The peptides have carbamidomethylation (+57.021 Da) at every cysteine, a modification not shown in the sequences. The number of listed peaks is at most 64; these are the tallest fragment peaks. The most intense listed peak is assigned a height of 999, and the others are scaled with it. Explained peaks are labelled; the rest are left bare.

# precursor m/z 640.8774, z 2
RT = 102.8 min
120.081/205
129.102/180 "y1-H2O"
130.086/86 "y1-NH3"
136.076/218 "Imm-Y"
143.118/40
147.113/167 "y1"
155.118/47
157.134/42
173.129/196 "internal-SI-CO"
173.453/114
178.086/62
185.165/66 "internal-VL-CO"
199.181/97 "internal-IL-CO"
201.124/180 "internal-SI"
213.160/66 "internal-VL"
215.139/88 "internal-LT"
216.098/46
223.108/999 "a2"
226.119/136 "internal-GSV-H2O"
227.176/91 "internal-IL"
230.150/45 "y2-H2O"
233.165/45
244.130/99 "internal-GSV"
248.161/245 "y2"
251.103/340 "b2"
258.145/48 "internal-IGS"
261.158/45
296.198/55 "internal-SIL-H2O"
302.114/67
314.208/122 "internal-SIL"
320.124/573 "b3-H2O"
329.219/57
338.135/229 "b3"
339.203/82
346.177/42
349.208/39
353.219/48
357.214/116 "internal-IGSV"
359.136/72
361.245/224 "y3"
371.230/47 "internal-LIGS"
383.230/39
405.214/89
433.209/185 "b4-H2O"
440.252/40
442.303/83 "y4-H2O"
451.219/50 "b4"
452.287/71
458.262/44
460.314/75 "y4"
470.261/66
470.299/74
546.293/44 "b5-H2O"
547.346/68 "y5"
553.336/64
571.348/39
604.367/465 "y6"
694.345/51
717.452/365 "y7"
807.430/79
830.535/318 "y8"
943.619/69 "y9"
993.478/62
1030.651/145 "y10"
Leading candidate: SYSILIGSVLTK
P(correct): 99%
Alternatives: n/a
Elemental formula: C59H101N13O18 | Mass error: +1.2 ppm | Matched intensity: 79% | Backbone bonds with an ion: 10 of 11 | Species: Fusobacterium nucleatum | Order not fixed by the main ion series: S1-Y2

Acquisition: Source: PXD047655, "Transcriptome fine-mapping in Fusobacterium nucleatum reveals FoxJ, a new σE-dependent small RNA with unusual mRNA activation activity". This sample is of Fusobacterium nucleatum subsp. nucleatum ATCC 23726 origin. Recorded for this sample: strain: ATCC 23726; material: cells; genome: NZ_CP028109.1. Digestion was done with trypsin. Instrument: Orbitrap Fusion; fragmentation: HCD.